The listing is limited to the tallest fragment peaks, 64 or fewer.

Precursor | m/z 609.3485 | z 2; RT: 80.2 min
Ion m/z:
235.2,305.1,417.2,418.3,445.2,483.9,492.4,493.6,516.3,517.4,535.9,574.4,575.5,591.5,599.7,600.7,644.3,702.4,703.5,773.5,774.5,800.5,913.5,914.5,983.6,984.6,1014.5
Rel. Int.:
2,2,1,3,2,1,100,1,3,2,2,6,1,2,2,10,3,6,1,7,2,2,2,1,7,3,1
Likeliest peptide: FSPLAQGVLTGK
Match probability: 99%
Modified residues: none; Molecular formula: C56H92N14O16; Theoretical neutral mass: 1216.6816 Da; Organism: Thermaerobacillus caldiproteolyticus; Measured neutral mass: 1216.682 Da; Order not fixed by the main ion series: P3-L4, G7-V8, G11-K12
Fragment matches: {"305.1": "y3", "418.3": "y4", "445.2": "b4", "492.4": "y10(2+)", "516.3": "b5", "535.9": "y11(2+)", "574.4": "y6", "575.5": "y6 isotope", "644.3": "b6", "702.4": "y7", "703.5": "y7 isotope", "773.5": "y8", "774.5": "y8 isotope", "800.5": "b8", "983.6": "y10", "984.6": "y10 isotope", "1014.5": "b10"}

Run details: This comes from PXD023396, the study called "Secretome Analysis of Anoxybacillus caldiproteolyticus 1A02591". Sample species: Thermaerobacillus caldiproteolyticus. Culture supernatant after 12 h at 55°C in casein medium; proteins precipitated with TCA/acetone, denatured in guanidine-HCl, reduced, alkylated, trypsin digested, ZipTip C18 desalted; LC-MS/MS on LTQ Orbitrap Elite. The sample: strain: 1A02591; material: culture supernatant (secretome); medium: casein medium (0.3% casein, 0.2% yeast extract, artificial seawater, pH 7.5); time: 12 h growth at 55°C; extract: TCA/acetone precipitated proteins, trypsin digest; genome: JAEILW000000000. Digestion: trypsin. Measured on LTQ Orbitrap Elite (CID). Fragments were measured at unit resolution, so match them within 0.5 m/z.